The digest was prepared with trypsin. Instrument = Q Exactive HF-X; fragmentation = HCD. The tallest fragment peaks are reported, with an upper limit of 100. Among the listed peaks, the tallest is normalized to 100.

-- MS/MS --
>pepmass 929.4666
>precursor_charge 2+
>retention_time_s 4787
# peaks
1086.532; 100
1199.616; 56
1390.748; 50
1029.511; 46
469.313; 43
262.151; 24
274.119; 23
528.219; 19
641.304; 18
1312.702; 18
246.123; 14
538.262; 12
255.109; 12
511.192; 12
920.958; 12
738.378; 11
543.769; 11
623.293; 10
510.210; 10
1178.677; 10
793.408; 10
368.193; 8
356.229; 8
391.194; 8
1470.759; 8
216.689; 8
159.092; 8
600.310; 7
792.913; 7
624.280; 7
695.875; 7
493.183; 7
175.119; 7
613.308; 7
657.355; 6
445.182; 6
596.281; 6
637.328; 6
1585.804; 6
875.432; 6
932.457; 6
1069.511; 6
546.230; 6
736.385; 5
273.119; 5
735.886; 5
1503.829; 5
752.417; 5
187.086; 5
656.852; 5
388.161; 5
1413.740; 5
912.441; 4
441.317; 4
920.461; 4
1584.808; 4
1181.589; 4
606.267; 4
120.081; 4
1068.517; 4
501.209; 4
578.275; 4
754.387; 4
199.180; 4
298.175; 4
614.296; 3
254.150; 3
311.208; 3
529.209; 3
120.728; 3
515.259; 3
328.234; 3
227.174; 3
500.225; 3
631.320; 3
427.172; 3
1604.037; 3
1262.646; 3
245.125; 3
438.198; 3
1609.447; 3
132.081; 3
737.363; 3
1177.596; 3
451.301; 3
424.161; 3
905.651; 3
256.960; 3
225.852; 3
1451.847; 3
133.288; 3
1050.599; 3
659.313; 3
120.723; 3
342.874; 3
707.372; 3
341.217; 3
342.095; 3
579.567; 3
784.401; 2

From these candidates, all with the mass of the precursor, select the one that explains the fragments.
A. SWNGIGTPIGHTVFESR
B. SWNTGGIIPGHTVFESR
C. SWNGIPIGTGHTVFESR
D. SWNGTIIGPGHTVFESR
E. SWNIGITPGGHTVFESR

Answer: D, SWNGTIIGPGHTVFESR. b and y ions that find a matching peak: 17 for A, 19 for B, 17 for C, 27 for D and 16 for E.

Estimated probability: 0.99
Labelled peaks: immonium F at 120.081, immonium W at 159.092, y1 at 175.119, int II-CO at 199.180, int II at 227.174, y2-NH3 at 245.125, a2 at 246.123, int NGT-H2O at 255.109, y2 at 262.151, int NGT at 273.119, b2 at 274.119, b3 at 388.161, y3 at 391.194, b4-H2O at 427.172, b4 at 445.182, y9++ at 515.259, b5-H2O at 528.219, b5-NH3 at 529.209, y4 at 538.262, y10++ at 543.769, b5 at 546.230, y11++ at 600.310, a6 at 631.320, y5 at 637.328, b6-H2O at 641.304, y12++ at 656.852, y12++ isotope at 657.355, b6 at 659.313, y13++ at 707.372, y14++ at 735.886, y14++ isotope at 736.385, y6 at 738.378, b7-H2O at 754.387, y15-NH3++ at 784.401, y15++ at 792.913, y15++ isotope at 793.408, y7 at 875.432, precursor-H2O++ at 920.461, precursor-NH3++ at 920.958, y8 at 932.457, y9 at 1029.511, y10-H2O at 1068.517, y10-NH3 at 1069.511, y10 at 1086.532, y11 at 1199.616, y12 at 1312.702, y13 at 1413.740, y14 at 1470.759, y15 at 1584.808, y15 isotope at 1585.804